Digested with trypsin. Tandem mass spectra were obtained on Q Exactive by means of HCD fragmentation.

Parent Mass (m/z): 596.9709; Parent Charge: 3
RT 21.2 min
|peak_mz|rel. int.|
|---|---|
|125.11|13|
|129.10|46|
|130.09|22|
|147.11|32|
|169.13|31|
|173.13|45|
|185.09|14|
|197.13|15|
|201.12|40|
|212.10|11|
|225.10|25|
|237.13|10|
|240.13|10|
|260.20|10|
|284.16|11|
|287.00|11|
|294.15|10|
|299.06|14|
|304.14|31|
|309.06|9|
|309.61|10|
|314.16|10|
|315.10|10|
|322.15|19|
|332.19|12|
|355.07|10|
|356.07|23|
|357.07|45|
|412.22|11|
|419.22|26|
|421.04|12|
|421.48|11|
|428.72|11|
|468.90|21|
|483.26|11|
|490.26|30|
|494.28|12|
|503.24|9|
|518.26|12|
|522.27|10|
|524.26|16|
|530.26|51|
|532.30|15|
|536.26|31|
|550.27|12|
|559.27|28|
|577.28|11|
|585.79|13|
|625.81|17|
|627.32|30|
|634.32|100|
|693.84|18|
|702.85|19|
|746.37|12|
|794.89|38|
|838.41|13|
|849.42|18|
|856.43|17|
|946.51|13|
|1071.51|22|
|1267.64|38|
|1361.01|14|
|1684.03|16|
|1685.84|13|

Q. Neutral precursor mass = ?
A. 1787.891 Da, from (m/z − 1.00728) × 3.

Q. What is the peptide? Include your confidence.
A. LSPSHPVSQTQHASGQK
How sure: near certain, 99%

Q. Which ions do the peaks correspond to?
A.
ion	m/z
y1-H2O	129.10
y1-NH3	130.09
y1	147.11
internal-PV-CO	169.13
a2	173.13
internal-SP	185.09
internal-PV	197.13
b2	201.12
internal-SH	225.10
internal-PSH-H2O	304.14
y6(2+)	314.16
internal-PSH	322.15
y3	332.19
internal-PVSQ	412.22
y4	419.22
y8(2+)	428.72
y5	490.26
b5	522.27
y15(3+)	530.26
y10(2+)	536.26
y16(3+)	559.27
y11-NH3(2+)	577.28
y11(2+)	585.79
y12-NH3(2+)	625.81
y6	627.32
y12(2+)	634.32
y13-H2O(2+)	693.84
y13(2+)	702.85
y14(2+)	746.37
y15(2+)	794.89
y16(2+)	838.41
y8	856.43
y10	1071.51
y12	1267.64